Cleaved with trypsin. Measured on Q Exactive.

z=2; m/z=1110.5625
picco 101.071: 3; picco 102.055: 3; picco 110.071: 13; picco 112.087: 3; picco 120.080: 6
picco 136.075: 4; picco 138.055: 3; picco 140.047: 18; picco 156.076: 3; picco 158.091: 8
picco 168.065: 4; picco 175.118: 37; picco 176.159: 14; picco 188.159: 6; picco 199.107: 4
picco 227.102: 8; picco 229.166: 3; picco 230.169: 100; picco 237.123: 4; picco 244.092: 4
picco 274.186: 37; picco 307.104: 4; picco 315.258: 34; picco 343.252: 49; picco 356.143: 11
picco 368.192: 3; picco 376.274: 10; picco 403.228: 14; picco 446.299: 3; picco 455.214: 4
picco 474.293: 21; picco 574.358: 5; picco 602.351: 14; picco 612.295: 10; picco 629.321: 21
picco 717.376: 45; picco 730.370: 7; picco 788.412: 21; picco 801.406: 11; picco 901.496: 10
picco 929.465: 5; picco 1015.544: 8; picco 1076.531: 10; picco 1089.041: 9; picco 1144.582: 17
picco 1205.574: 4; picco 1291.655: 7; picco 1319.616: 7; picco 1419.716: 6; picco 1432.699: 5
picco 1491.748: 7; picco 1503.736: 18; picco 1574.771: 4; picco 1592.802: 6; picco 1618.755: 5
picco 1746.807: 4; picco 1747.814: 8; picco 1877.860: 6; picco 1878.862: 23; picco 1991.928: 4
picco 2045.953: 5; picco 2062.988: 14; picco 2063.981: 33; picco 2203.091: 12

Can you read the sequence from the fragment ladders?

The neutral mass is 2219.110 Da for the 2+ precursor at m/z 1110.5625.

The y series is read from the C-terminus and starts from water plus a proton (19.018):
y1 175.118: +156.100 = R
y2 274.186: +99.068 = V
y3 403.228: +129.042 = E
y5 629.321: +226.093 = tentatively E + P, order unknown
y6 730.370: +101.049 = T
y7 801.406: +71.036 = A
y8 929.465: +128.059 = Q
y9 1076.531: +147.066 = F
y10 1205.574: +129.043 = E
y11 1319.616: +114.042 = N
y12 1432.699: +113.083 = L/I
y13 1503.736: +71.037 = A
y14 1618.755: +115.019 = D
y15 1746.807: +128.052 = Q
y16 1877.860: +131.053 = M
Mass difference, last y ion to MH+: 342.26 = L/I with the terminal +229.16

b ladder from the N-terminus, baseline proton = 1.007:
b1 343.252: +342.245 = L/I with the terminal +229.16
b2 474.293: +131.041 = M
b3 602.351: +128.058 = Q
b4 717.376: +115.025 = D
b5 788.412: +71.036 = A
b6 901.496: +113.084 = L/I
b7 1015.544: +114.048 = N
b8 1144.582: +129.038 = E
b9 1291.655: +147.073 = F
b10 1419.716: +128.061 = Q

That gives (tmt)-LMQDALNEFQAT<226.093>EVR; these steps do not settle the rest. I and L are not distinguished.

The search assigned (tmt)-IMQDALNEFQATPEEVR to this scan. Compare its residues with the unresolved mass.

Gap 226.093 -> PE (226.095)
The peptide's calculated mass is 2219.110 Da.

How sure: very strong, 99%
Peak labels: 101.071 is imm(Q), 102.055 is imm(E), 112.087 is imm(R-NH3), 120.080 is imm(F), 158.091 is y1-NH3, 175.118 is y1, 199.107 is internal TP, 227.102 is internal PE, 230.169 is whole tag, 244.092 is internal QD, 274.186 is y2, 315.258 is a1, 343.252 is b1, 356.143 is internal PEE, 403.228 is y3, 446.299 is a2, 455.214 is internal PEEV, 474.293 is b2, 574.358 is a3, 602.351 is b3, 612.295 is y5-NH3, 629.321 is y5, 717.376 is b4, 730.370 is y6, 788.412 is b5, 801.406 is y7, 901.496 is b6, 929.465 is y8, 1015.544 is b7, 1076.531 is y9, 1144.582 is b8, 1205.574 is y10, 1291.655 is b9, 1319.616 is y11, 1419.716 is b10, 1432.699 is y12, 1503.736 is y13, 1574.771 is b12-NH3, 1618.755 is y14, 1746.807 is y15, 1877.860 is y16